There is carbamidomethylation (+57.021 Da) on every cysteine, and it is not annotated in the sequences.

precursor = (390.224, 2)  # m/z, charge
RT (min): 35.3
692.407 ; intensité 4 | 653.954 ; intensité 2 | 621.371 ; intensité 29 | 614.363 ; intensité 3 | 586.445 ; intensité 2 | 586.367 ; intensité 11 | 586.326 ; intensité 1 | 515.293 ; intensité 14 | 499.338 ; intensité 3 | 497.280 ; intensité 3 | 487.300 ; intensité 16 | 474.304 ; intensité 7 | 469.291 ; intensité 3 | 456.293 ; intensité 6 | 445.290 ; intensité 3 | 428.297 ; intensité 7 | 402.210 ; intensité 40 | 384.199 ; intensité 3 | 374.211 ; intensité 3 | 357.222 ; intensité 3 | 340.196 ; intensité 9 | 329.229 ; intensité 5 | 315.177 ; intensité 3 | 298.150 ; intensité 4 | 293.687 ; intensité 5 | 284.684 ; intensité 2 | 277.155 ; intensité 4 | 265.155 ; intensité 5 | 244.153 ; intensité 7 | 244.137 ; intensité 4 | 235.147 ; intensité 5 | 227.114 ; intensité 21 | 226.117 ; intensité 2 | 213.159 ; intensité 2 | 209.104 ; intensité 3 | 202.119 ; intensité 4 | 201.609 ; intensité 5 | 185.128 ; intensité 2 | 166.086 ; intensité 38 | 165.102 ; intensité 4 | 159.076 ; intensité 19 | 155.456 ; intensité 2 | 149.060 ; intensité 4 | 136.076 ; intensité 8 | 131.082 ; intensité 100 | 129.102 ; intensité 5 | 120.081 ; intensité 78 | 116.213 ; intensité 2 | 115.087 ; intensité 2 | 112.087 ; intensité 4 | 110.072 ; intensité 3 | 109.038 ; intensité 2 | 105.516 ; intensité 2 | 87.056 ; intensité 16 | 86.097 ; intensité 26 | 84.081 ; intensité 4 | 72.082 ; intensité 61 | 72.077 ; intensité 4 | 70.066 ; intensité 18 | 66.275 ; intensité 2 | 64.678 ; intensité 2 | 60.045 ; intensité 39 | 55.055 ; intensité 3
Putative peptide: SASRIVF (0.85)
Calculated monoisotopic mass: 778.4337 Da; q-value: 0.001; Protein match: Alpha-2 antiplasmin (Serpinf1, Q68G45); Position in protein: 138-144; Observed mass: 778.433 Da; Specificity: one end was not made by the enzyme
What each peak is:
131.08: a2
120.08: imm(F)
72.08: imm(V)
402.21: b4
60.05: a1
166.09: y1
621.37: y5
86.10: imm(L/I)
159.08: b2
487.30: a5
515.29: b5
586.37: a6
456.29: int SRIV
201.61: b4^2
265.16: y2
692.41: y6
112.09: imm(R-NH3)
315.18: int ASR
497.28: b5-H2O
384.20: b4-H2O
614.36: b6
357.22: int SRI
213.16: int IV

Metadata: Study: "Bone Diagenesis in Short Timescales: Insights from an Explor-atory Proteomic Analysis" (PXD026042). Source species: Rattus rattus. Bone decalcified in 10% formic acid; the insoluble pellet was extracted with guanidine hydrochloride, buffer-exchanged, reduced, alkylated, trypsin-digested and C18-desalted; nanoLC-MS/MS on a Q Exactive Plus with a top-10 DDA method. Sample details: material: limb bone; extract: acid-insoluble guanidine hydrochloride extract. The enzyme used for digestion was trypsin.